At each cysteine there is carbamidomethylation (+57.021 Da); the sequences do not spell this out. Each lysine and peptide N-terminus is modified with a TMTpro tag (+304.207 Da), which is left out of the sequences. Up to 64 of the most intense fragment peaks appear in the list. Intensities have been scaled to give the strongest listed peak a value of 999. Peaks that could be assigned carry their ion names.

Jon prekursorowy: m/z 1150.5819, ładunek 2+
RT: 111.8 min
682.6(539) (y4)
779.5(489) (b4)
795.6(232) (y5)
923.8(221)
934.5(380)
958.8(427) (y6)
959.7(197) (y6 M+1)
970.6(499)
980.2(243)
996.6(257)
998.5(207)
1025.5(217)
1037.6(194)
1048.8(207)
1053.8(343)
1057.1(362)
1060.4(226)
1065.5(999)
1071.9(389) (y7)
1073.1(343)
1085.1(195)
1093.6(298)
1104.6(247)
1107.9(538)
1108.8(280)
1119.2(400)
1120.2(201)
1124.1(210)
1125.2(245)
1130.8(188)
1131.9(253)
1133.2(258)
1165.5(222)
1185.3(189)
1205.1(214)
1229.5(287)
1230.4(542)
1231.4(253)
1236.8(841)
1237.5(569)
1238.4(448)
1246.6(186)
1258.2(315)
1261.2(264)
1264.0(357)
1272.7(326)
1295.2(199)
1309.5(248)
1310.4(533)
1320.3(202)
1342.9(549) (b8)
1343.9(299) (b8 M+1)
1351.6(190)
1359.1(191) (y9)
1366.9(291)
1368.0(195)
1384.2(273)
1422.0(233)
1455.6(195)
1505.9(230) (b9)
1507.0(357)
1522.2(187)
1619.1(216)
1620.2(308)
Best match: DEDDYTWLYIGSSK
Confidence: 0.90
Chemical formula: C92[13C]14H156N18[15N]4O34
Backbone bonds with an ion: 6 of 13
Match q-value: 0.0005
Observed mass: 2299.149 Da
Stretches of unproven order: D1-D4, T6-W7, G11-K14

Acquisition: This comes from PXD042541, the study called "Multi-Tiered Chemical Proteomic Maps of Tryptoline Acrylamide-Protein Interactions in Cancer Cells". Species: Homo sapiens. The sample: strain: Ramos; material: cells. The protein sample was treated with trypsin for digestion. The spectra were recorded with CID fragmentation. Expect fragment mass errors of up to 0.5 m/z.